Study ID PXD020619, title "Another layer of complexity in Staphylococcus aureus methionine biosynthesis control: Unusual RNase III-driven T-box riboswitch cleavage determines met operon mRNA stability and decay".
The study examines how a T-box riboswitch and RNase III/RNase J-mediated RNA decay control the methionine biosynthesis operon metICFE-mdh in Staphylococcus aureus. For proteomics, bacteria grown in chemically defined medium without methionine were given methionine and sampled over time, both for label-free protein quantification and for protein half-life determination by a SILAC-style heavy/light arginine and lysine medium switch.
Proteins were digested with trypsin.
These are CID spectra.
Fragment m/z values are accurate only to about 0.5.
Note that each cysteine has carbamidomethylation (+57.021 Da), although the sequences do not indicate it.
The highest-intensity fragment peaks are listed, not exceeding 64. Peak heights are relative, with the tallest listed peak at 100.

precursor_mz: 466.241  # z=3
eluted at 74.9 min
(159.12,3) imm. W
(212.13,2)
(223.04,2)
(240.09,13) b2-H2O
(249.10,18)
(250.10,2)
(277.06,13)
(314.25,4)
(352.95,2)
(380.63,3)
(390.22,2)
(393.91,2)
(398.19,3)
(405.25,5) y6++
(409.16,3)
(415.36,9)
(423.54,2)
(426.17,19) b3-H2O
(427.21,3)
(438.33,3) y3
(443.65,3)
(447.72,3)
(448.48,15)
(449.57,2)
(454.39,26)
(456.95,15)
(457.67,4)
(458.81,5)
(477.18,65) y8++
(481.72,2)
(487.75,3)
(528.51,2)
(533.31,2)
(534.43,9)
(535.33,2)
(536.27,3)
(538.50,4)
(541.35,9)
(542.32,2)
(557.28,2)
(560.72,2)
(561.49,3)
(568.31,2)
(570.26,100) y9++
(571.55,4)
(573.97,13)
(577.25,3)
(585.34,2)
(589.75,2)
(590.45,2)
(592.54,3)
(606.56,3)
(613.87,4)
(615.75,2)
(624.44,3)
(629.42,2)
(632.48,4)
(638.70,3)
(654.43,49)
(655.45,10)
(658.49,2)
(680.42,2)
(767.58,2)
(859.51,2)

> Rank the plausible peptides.
* EQWGSLEEFK[Label:13C(6)15N(2)]K[Label:13C(6)15N(2)] (almost certain)